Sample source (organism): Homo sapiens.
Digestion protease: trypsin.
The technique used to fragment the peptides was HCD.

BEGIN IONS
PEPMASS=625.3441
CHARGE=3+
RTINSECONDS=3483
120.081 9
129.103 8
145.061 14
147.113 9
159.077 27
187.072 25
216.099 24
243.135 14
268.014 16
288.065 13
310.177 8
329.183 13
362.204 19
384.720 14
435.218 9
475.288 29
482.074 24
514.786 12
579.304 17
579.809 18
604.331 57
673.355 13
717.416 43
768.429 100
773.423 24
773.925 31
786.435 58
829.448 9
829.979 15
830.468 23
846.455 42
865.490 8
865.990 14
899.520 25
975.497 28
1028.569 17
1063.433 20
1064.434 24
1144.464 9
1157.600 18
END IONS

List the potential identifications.
SGALSKEILEELQ[Deamidated]LNTK
Est. probability: 99%

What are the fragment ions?
y1 (147.113), y3 (362.204), y4 (475.288), y5 (604.331), y6 (717.416), y7 (846.455), y8 (975.497), y13^2+ (773.423), y15^2+ (865.490), b2 (145.061), b3 (216.099), b4 (329.183), b7 (673.355), b8 (786.435), b9 (899.520), b10 (1028.569), b10^2+ (514.786), b11 (1157.600), b11^2+ (579.304), y1-H2O (129.103), b8-H2O (768.429), b8-H2O^2+ (384.720), int EI (243.135), b11^2+ M+1 (579.809), y13^2+ M+1 (773.925), y15^2+ M+1 (865.990)

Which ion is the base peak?
The peak at m/z 768.429 is the ion b8-H2O, which here means the first 8 residues (SGALSKEI), charge 1+ after loss of water.

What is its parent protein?
Recoverin (RCVRN, P35243), residues 6 to 22.

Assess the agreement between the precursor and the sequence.
The deviation from the calculated m/z of 625.3421 is +3.2 ppm.

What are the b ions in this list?
b2, b3, b4, b7, b8, b9, b10 and b11.